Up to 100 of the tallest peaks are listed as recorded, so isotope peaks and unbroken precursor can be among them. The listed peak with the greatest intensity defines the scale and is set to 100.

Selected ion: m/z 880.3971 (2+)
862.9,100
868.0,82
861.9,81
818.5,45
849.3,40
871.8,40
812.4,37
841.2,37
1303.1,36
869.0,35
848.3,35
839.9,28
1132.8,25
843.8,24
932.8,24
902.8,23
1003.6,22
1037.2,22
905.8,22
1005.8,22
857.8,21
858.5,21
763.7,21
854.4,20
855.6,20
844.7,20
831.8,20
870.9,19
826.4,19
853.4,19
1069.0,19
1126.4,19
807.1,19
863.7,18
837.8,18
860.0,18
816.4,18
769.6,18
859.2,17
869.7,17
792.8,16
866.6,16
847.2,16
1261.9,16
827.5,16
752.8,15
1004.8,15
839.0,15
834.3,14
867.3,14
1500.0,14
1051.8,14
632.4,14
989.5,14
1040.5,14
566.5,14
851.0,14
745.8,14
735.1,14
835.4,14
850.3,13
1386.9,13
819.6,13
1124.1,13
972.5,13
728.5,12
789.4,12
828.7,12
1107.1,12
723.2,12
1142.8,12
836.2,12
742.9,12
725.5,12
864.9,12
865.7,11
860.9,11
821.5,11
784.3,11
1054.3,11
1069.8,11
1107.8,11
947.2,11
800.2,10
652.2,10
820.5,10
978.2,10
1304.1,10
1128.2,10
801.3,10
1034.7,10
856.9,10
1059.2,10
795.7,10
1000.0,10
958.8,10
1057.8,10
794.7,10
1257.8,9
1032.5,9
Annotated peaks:
m/z 632.4: y5
m/z 769.6: y6 +H
m/z 932.8: y7 +Y
m/z 1003.6: y8 +A
m/z 1132.8: y9 +E
m/z 1261.9: y10 +E
m/z 1257.8: b10
m/z 871.8: parent-H2O^2+
m/z 1004.8: y8 13C
Assignment: FSYTEEAYHEELNK, probability 90%
Modifications: none; Elemental formula: C79H110N18O28; Precursor error: +3.4 ppm; Matched intensity: 10%; Backbone bonds with an ion: 7 of 13; Observed mass: 1758.780 Da; Order not fixed by the main ion series: F1-T4, E11-K14

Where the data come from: Biological source: Selaginella moellendorffii. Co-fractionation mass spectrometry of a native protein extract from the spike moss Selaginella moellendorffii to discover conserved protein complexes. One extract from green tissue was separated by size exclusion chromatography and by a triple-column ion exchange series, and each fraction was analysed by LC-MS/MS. Sample conditions: run type: fraction series; material: green tissue; extract: native protein extract, size exclusion chromatography; fraction: SEC fraction 20. Proteins were subjected to digestion with trypsin. Mass spectrometer: Orbitrap Fusion Lumos. Fragment m/z values are accurate only to about 0.5.